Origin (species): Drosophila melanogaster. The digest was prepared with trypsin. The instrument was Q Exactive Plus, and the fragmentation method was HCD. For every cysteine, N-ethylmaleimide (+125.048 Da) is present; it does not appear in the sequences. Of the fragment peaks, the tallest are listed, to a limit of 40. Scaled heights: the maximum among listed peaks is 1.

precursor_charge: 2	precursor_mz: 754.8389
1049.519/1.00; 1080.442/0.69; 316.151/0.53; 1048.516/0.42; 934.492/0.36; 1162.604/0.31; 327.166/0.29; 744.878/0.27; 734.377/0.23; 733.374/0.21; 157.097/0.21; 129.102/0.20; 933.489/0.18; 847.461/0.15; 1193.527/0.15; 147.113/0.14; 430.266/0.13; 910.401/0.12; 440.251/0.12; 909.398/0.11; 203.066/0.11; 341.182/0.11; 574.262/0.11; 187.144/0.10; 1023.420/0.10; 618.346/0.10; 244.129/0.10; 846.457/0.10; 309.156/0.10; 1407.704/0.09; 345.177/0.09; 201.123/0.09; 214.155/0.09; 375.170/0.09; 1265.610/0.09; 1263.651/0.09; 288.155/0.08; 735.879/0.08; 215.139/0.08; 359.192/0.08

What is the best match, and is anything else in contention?
SDLLGGNYDAQCK
Estimated confidence: high

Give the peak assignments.
m/z 129.102: y1-H2O
m/z 147.113: y1
m/z 203.066: b2
m/z 288.155: a3
m/z 316.151: b3
m/z 375.170: y2
m/z 574.262: y4
m/z 1023.420: y8
m/z 1080.442: y9
m/z 1193.527: y10
Likely also present: VGSTIDSIDASEALK (2+), giving b2 157.097, b3 244.129, b4 345.177, y6 618.346, y7 733.374, y8 846.457, y9 933.489, y10 1048.516